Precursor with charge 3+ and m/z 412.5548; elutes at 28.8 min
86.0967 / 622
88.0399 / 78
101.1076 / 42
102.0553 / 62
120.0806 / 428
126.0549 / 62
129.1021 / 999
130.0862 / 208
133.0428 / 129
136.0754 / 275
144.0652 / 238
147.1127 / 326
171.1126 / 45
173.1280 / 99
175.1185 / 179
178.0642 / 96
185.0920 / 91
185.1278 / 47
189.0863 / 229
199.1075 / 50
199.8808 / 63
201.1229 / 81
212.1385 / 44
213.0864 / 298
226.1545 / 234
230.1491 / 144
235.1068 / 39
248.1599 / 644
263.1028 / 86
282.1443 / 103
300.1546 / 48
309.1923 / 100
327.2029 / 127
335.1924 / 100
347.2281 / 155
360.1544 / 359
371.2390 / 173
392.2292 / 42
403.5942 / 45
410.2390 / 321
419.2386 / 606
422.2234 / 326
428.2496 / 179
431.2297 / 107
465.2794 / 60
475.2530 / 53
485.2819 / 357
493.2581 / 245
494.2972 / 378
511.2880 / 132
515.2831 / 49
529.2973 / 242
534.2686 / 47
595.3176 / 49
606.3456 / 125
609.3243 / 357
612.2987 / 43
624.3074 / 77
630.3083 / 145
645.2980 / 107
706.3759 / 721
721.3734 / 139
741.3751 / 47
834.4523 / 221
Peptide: DTGKLDLASSTK (prob. 99%)
PTMs: none | Formula: C51H90N14O21 | Calculated mass: 1234.6405 Da | Precursor error: +1.7 ppm | Bond coverage: 8 of 11 | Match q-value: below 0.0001 | Protein: cGMP-dependent protein kinase 1 (cGK1, E7BBH9)
Peak identities:
| m/z | ion |
|---|---|
| 86.10 | immonium L/I |
| 88.04 | a1 |
| 101.11 | immonium K |
| 129.10 | y1-H2O |
| 130.09 | y1-NH3 |
| 147.11 | y1 |
| 189.09 | a2 |
| 230.15 | y2-H2O |
| 248.16 | y2 |
| 300.15 | int DLA |
| 335.19 | y3 |
| 422.22 | y4 |
| 475.25 | y5-H2O |
| 493.26 | y5 |
| 515.28 | b5 |
| 606.35 | y6 |
| 612.30 | b6-H2O |
| 630.31 | b6 |
| 721.37 | y7 |
| 834.45 | y8 |
Probably mixed in: KPTTTPDFVTK [z=3] - b2 226.15, b3 327.20, y3 347.23, b4 428.25, y4 494.30, b5 529.30, y5 609.32, y6 706.38, b7 741.38

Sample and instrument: Sample from Schistosoma mansoni. Experimental condition: material: esophageal fragment of adult worm; time: adult, 45 days after mouse infection. The protein sample was treated with trypsin for digestion. The mass spectrometer used for acquisition was Q Exactive HF.